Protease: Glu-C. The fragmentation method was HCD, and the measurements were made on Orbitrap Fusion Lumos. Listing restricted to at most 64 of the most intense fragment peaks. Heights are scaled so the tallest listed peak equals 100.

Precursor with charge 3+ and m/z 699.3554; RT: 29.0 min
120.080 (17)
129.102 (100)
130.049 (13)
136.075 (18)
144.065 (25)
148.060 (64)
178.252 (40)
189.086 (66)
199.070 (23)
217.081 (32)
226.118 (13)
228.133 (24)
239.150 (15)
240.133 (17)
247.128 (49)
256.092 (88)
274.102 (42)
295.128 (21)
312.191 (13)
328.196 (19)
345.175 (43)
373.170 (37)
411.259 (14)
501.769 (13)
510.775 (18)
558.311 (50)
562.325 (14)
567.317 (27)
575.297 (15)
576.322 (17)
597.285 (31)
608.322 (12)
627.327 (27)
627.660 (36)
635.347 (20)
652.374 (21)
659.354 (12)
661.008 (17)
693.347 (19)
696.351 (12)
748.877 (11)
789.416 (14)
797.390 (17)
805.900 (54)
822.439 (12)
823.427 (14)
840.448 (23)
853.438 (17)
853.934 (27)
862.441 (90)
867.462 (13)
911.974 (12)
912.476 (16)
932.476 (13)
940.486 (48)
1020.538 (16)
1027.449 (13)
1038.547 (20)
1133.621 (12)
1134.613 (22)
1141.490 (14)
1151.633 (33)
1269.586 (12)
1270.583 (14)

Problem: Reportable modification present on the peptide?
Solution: No modification to report.

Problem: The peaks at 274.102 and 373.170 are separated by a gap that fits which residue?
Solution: The step is 99.068; valine (V) has residue mass 99.068 and matches it.

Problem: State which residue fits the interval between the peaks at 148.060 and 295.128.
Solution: The residue matching the gap of 147.068 is phenylalanine (F), residue mass 147.068.

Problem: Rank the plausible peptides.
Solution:
1) DTGVLNVKKNSDEVKSSFE 0.99

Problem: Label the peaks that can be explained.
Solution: 148.060 y1+, 295.128 y2+, 597.285 y5+, 696.351 y6+, 1027.449 y9+, 1141.490 y10+, 1269.586 y11+, 748.877 y13++, 805.900 y14++, 862.441 y15++, 911.974 y16++, 608.322 y16+++, 940.486 y17++, 661.008 y18+++, 217.081 b2+, 274.102 b3+, 373.170 b4+, 130.049 y1-H2O+, 797.390 y14-NH3++, 853.438 y15-H2O++, 853.934 y15-NH3++, 199.070 b2-H2O+, 256.092 b3-H2O+, 627.327 b12-H2O++, 189.086 a2+, 345.175 a4+, 693.347 precursor-H2O+++, 228.133 internal-LN, 120.080 F immonium, 912.476 y16++ iso1, 1270.583 y11+ iso1